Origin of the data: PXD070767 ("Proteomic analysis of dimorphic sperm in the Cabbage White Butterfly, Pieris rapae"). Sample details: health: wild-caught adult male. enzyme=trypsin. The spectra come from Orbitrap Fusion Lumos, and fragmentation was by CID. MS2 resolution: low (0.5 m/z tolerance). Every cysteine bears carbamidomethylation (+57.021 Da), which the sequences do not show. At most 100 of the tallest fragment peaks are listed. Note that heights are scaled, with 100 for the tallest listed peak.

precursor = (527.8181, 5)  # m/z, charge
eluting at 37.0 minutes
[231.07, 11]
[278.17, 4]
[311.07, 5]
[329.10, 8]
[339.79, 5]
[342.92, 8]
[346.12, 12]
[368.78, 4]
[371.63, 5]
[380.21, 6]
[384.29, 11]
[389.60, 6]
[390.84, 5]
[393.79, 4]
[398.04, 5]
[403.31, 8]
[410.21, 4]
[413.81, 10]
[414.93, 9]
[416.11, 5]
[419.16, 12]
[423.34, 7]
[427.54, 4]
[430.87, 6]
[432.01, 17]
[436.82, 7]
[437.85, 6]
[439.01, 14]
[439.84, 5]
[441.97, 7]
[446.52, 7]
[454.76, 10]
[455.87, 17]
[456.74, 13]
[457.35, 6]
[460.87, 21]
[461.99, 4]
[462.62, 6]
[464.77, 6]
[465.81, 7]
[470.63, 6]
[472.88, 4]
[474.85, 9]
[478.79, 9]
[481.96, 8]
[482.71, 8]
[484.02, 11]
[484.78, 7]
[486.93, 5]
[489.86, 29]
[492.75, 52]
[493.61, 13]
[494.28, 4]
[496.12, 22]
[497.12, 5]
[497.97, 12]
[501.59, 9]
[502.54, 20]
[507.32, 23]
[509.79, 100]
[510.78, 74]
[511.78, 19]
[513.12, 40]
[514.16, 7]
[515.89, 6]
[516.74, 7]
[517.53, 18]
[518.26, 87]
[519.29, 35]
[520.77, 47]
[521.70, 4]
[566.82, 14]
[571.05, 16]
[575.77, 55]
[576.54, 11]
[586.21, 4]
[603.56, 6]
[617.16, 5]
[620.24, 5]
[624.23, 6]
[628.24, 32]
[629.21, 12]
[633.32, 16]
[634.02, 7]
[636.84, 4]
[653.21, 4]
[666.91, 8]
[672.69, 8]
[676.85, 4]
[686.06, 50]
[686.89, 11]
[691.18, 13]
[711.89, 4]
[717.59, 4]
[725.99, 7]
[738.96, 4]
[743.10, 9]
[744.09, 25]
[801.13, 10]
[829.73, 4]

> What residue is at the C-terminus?
R (arginine).

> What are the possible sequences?
FQQQHQIDDDDDDDDDLQHHR
P(correct): 0.99

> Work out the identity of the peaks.
y8^2: 518.26
b11^2: 686.06
b8^2: 513.12
b10^2: 628.24
y7^2 or y11^3: 460.87
b7^2: 455.87
b9^2: 571.05
y10^2: 633.32
b13^2: 801.13

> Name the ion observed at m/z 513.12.
m/z 513.12 corresponds to b8^2, i.e. the first 8 residues (FQQQHQID), charge 2+.

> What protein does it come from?
Uncharacterized protein (A0A220K8L1), residues 42 to 62.

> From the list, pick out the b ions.
b7, b8, b9, b10, b11 and b13.

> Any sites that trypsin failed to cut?
It has none.